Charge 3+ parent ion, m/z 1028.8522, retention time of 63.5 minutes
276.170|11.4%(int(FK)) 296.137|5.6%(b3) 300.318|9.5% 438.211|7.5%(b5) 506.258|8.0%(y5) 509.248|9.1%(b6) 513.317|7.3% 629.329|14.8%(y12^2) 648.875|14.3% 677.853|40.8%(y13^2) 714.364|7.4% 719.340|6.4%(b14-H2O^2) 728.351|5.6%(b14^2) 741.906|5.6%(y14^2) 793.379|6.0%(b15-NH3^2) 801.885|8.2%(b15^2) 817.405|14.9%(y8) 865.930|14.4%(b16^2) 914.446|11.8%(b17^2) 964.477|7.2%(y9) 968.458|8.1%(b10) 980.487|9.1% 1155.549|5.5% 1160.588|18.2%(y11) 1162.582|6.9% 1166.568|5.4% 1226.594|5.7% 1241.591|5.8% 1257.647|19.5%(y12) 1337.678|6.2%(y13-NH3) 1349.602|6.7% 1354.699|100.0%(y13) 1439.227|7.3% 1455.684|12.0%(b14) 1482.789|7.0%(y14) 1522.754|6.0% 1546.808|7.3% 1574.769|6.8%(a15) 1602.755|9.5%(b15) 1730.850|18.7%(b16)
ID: HASAAASKEDSWTLFKPPPVFPVDNSSAK (confidence 90%)
Modified residues: none
Molecular formula: C140H210N36O43
Explained intensity: 79%
Cleavages seen: 12 of 28
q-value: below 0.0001
Protein: FMR1-interacting protein NUFIP2 (Nufip2, Q5F2E7)
Location: 323-351
Species: Mus musculus
Observed mass: 3083.535 Da

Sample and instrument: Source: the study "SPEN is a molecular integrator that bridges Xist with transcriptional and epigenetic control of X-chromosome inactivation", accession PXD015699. The specimen is from Mus musculus. Conditions of this sample: material: nuclear extract; extract: GFP-trap immunoprecipitate. Digested with trypsin. MS/MS on Q Exactive HF-X, fragmentation by HCD.